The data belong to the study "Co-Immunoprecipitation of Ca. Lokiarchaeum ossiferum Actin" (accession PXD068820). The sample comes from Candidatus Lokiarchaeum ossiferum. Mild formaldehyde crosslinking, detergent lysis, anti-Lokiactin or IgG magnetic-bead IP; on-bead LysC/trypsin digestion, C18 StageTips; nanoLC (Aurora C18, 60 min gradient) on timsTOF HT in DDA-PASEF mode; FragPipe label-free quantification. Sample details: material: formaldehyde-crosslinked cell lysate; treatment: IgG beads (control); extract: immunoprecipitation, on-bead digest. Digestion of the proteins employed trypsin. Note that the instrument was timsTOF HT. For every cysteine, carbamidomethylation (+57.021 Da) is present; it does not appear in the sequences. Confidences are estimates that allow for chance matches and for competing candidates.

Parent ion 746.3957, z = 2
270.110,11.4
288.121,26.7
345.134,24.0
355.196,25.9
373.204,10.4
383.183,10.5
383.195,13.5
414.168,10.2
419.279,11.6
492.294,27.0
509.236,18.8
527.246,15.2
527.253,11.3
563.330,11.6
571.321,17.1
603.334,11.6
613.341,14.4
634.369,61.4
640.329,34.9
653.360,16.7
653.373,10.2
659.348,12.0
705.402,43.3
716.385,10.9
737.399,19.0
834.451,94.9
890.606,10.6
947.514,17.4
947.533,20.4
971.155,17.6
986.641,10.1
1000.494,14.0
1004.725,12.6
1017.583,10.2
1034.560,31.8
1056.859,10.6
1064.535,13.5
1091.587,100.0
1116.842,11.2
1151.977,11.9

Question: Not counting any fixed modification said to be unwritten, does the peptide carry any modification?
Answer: No modifications to list.

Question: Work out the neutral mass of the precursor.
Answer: The value is 1490.777 Da, the product of (m/z − 1.00728) and 2.

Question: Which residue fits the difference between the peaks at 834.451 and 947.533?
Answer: The spacing comes out at 113.082. That corresponds to leucine or isoleucine (L/I), residue mass 113.084.

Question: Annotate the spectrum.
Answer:
270.110 → b3-H2O
288.121 → b3
383.195 → b4-H2O
492.294 → y4
527.246 → b6-H2O
563.330 → y5
634.369 → y6
640.329 → b7-H2O
653.360 → y13 2+
705.402 → y7
737.399 → p-H2O 2+
834.451 → y8
947.533 → y9
1000.494 → b11
1034.560 → y10
1091.587 → y11

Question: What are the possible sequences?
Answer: {"ADTLGSLEAAAGLFR": "confident, 99%"}

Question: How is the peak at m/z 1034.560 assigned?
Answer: That peak, m/z 1034.560, is y10: the last 10 residues (SLEAAAGLFR), charge 1+.

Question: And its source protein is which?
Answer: Probable translation initiation factor IF-2 (infB, A0ABY6HNJ0), residues 388 to 402.

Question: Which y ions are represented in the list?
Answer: y4, y5, y6, y7, y8, y9, y10, y11 and y13.